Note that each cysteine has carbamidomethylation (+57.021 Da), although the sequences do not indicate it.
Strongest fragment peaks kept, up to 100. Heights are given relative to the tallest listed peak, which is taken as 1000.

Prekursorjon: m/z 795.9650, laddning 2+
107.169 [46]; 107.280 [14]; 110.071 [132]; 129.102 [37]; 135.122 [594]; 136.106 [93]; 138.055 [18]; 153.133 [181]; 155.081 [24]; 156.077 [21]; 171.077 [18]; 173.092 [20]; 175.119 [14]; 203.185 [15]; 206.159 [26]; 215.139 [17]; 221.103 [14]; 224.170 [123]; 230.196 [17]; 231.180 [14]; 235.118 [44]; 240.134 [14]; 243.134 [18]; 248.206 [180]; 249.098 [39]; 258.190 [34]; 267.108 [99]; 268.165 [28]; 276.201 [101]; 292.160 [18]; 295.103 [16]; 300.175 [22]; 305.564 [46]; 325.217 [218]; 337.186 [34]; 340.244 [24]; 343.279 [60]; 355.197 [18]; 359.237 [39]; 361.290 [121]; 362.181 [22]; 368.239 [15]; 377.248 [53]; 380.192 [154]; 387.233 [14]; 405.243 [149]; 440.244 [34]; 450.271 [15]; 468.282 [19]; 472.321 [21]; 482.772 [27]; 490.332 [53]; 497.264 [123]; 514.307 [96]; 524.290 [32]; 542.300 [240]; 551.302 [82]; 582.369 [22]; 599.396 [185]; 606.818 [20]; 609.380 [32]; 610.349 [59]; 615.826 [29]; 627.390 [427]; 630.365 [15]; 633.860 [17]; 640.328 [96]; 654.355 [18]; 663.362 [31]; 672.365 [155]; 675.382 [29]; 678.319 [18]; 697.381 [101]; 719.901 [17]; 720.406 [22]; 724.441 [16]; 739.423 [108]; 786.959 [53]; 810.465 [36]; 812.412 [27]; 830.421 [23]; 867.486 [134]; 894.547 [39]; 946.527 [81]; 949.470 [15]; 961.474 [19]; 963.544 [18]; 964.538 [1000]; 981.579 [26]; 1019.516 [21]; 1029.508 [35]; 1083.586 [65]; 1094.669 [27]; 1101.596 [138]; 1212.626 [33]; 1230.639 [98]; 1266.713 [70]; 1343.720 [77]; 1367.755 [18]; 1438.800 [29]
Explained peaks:
153.13	y1
224.17	y2
325.22	y3
440.24	y4
497.26	y5
610.35	y6
697.38	y7
810.47	y8
867.49	y9
964.54	y10
482.77	y10++
1101.60	y11
551.30	y11++
1230.64	y12
615.83	y12++
1343.72	y13
672.37	y13++
739.42	y14++
248.21	b2
361.29	b3
490.33	b4
627.39	b5
724.44	b6
894.55	b8
981.58	b9
1094.67	b10
1266.71	b12
633.86	b12++
1367.76	b13
1438.80	b14
719.90	b14++
135.12	y1-H2O
136.11	y1-NH3
206.16	y2-H2O
946.53	y10-H2O
1083.59	y11-H2O
542.30	y11-H2O++
1212.63	y12-H2O
606.82	y12-H2O++
663.36	y13-H2O++
230.20	b2-H2O
231.18	b2-NH3
343.28	b3-H2O
472.32	b4-H2O
609.38	b5-H2O
675.38	b13-H2O++
599.40	a5
786.96	prec-H2O++
155.08	int PG
173.09	int TA
215.14	int IE-CO
235.12	int HP
243.13	int IE
249.10	int EH-H2O
267.11	int EH
268.17	int PGL
355.20	int PGLS
359.24	int K[+6.0201]IE-H2O
362.18	int IEH-H2O
377.25	int K[+6.0201]IE
380.19	int IEH
468.28	int PGLSI
514.31	int K[+6.0201]IEH
110.07	Imm-H
720.41	b14++ iso1
Leading candidate: IK[+6.0201]IEHPGLSIGDTAK[+6.0201]
Conf.: secure, 99%
Modified residues: a heavy SILAC label on K2 and a heavy SILAC label on K15; Mass error: -1.6 ppm; Intensity explained: 85%; Bond coverage: 14 of 14; From protein: High mobility group protein B2 (Hmgb2, P30681); Position in protein: 113-127; Neutral mass: 1589.915 Da; Residues whose order the peaks leave open: none

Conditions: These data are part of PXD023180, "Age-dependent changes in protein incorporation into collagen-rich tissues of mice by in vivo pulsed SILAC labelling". In terms of species, the sample is from Mus musculus. Sample details: treatment: pulsed SILAC heavy lysine diet. Protein cleavage by trypsin. The data were collected using HCD fragmentation.